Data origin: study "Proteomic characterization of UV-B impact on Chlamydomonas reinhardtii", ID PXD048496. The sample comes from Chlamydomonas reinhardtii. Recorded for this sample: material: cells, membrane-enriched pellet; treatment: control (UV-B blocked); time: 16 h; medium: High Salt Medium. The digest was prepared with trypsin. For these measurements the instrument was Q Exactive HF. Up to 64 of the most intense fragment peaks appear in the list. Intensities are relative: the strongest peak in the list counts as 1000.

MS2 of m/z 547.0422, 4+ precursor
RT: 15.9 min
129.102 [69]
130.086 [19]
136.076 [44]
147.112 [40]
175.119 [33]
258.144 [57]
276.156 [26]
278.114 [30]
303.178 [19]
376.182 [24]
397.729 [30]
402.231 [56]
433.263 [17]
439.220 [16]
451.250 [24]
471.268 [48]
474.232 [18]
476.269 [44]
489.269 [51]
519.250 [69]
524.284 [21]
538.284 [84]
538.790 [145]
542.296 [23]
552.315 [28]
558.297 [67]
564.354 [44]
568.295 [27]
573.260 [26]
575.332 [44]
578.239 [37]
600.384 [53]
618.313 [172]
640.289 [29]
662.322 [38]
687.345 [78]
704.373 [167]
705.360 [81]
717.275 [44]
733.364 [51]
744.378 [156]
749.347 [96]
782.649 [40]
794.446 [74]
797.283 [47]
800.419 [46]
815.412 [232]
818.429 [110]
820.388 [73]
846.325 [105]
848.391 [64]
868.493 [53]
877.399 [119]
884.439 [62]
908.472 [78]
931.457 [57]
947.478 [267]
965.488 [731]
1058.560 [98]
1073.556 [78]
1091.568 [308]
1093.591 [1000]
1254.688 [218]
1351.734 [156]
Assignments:
y1 +R: 175.12
y2 +Q: 303.18
y10: 1058.56
y12 +PV: 1254.69
y13 +P: 1351.73
y13³⁺: 451.25
b6: 542.30
b7 +Y: 705.36
b9 +EP: 931.46
b17²⁺: 815.41
b6-H2O: 524.28
b7-H2O: 687.35
b18-H2O²⁺: 884.44
Y immonium: 136.08
Proposed peptides:
#1 KSAPASYEPPVSLSASGRPQR - 0.90
Mods: none
Formula: C94H153N29O31
Theoretical neutral mass: 2184.1287 Da
Mass error: +5.0 ppm
Bonds covered: 8 of 20
Protein: Uncharacterized protein (CHLRE_09g400050v5, A0A2K3DCX4)
Location: 371-391
Protein's organism: Chlamydomonas reinhardtii
Neutral mass: 2184.140 Da
Order taken from the database: K1-S6, P10-V11, S12-G17, R18-P19